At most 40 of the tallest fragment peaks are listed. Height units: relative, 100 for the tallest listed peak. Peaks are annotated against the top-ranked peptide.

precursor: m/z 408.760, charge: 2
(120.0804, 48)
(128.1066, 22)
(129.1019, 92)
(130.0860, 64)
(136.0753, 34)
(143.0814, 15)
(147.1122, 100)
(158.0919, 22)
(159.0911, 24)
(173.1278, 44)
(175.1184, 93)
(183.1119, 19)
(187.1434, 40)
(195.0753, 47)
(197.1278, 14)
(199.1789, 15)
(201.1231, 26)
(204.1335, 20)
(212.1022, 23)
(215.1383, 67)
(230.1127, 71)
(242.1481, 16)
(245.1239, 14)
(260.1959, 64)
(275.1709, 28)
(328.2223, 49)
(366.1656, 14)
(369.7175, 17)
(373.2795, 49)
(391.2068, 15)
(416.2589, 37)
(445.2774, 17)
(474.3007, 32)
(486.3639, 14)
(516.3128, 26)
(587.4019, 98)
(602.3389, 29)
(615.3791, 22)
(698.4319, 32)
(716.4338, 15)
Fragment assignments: y1-18 (129.10) | y1-17 (130.09) | y1 (147.11) | b2-18 (212.10) | b2 (230.11) | y2 (260.20) | int. TIL (328.22) | y3 (373.28) | y4 (486.36)
Proposed peptides:
#1 TQTILLK - 60%
#2 TQTLLLK - 35%

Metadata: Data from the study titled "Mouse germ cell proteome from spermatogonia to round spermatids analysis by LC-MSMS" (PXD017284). Species sampled: Mus musculus. The sample: material: male germ cells; fraction: fraction 4. The digesting enzyme was trypsin. Fragmentation: HCD; instrument: Q Exactive HF.